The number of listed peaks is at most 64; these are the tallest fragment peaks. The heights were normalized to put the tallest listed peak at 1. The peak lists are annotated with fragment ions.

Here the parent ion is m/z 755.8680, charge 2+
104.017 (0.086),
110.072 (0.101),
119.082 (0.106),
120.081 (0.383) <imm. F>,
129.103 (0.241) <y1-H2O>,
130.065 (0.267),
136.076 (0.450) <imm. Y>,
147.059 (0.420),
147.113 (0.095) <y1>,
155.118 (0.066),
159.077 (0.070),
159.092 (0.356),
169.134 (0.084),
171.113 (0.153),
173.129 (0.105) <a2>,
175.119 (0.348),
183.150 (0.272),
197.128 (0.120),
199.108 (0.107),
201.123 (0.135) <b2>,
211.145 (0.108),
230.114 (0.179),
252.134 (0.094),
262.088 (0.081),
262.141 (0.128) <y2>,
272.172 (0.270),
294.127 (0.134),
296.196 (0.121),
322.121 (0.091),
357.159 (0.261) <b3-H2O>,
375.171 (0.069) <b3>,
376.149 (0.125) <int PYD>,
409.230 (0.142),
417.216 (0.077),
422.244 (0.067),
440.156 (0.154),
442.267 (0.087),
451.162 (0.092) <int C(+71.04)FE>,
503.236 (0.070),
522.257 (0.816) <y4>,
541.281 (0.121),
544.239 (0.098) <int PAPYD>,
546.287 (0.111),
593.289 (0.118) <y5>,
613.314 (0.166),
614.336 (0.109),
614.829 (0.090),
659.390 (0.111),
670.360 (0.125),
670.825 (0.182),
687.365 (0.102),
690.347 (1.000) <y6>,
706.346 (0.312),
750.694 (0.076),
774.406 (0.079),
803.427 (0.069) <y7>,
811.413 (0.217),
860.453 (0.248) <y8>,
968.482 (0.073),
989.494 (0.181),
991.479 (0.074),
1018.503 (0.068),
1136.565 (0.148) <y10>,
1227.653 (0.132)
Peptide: LSC(+71.04)FEGIPAPYDK 90%
Modifications: propionamide on C3 | Calculated mass: 1509.7174 Da | Backbone bonds with an ion: 9 of 12 | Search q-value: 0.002 | Source protein: 60S ribosomal protein L13a (Esi_0008_0066, D7G6W9) | Organism: Ectocarpus siliculosus | Precursor neutral mass: 1509.721 Da

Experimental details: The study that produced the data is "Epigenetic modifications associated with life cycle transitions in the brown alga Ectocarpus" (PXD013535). Species: Ectocarpus siliculosus. Sample details: strain: Ec32; material: histones from isolated nuclei; extract: acid-extracted histones, SDS-PAGE gel band, protease digest. Enzyme: trypsin. How were the spectra acquired? On Q Exactive HF-X, using HCD.